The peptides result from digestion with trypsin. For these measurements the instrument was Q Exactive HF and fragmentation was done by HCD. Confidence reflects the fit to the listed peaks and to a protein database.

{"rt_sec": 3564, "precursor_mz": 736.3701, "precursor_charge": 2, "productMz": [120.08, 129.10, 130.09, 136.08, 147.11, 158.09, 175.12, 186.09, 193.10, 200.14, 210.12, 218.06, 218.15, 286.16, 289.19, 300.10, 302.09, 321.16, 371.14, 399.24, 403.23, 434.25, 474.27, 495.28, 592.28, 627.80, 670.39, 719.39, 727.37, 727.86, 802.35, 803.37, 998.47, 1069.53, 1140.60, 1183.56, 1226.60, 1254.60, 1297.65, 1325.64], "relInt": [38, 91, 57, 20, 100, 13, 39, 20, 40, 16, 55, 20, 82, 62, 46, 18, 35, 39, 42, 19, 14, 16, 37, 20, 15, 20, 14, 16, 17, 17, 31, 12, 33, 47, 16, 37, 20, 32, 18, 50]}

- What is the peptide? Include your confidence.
  GYFDRYPVANAAK
Confidence: confident, 99%

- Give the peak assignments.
  y1 147.11, y1-H2O 129.10, y2 218.15, y1-NH3 130.09, b12 1325.64, b9 1069.53, y3 289.19, a2 193.10, imm F 120.08, y5 474.27, b10 1183.56, b8 998.47, b11 1254.60, b6 802.35, a11 1226.60, y9++ 495.28, imm Y 136.08, int. AN 186.09, b11++ 627.80, precursor-NH3++ 727.86, precursor-H2O++ 727.37, y2-H2O 200.14, b10++ 592.28, y4 403.23, y7 670.39, int. AN-CO 158.09

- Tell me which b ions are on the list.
  b6, b8, b9, b10, b11 and b12.

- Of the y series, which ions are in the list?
  y1, y2, y3, y4, y5, y7 and y9.

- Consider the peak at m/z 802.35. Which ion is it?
  m/z 802.35: b6, the first 6 residues (GYFDRY), charge 1+.